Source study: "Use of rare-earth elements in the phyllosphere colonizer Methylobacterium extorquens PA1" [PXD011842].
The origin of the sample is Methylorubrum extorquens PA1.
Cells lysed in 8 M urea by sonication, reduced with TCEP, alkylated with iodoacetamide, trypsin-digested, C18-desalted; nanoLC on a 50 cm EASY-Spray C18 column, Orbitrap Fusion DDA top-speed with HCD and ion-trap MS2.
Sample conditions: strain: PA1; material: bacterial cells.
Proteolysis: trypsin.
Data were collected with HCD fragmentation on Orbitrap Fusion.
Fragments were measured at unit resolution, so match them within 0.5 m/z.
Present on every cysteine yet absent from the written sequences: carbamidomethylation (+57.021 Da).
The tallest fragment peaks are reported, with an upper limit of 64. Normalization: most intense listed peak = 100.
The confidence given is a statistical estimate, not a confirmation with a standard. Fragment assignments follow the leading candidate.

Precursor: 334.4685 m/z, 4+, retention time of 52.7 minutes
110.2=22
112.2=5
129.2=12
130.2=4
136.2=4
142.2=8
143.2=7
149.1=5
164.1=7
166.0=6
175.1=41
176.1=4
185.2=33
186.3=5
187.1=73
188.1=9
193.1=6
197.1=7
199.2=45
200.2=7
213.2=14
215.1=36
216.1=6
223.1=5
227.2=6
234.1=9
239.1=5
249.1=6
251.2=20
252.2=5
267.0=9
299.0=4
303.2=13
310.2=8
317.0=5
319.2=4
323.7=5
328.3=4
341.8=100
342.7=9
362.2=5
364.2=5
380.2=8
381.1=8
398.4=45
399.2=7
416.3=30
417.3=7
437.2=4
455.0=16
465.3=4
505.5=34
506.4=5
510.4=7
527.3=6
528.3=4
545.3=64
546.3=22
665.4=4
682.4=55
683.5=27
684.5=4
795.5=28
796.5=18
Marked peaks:
110.2: imm. H
175.1: y(1)
185.2: a(2)
213.2: b(2)
303.2: y(2)
341.8: y(5) 2+
398.4: y(6) 2+
416.3: y(3)
417.3: y(3) isotope
455.0: y(7) 2+
505.5: y(8) 2+
527.3: y(4)-H2O
545.3: y(4)
546.3: y(4) isotope
682.4: y(5)
683.5: y(5) isotope
795.5: y(6)
796.5: y(6) isotope
Likeliest peptide: VLITLLHELKR
Estimated probability: 99%
Modified residues: none | Elemental formula: C62H111N17O15 | Calculated monoisotopic mass: 1333.8446 Da | Share of listed intensity explained: 57% | Backbone bonds with an ion: 9 of 10 | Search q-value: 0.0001 | Precursor neutral mass: 1333.845 Da | Stretches of unproven order: V1-L2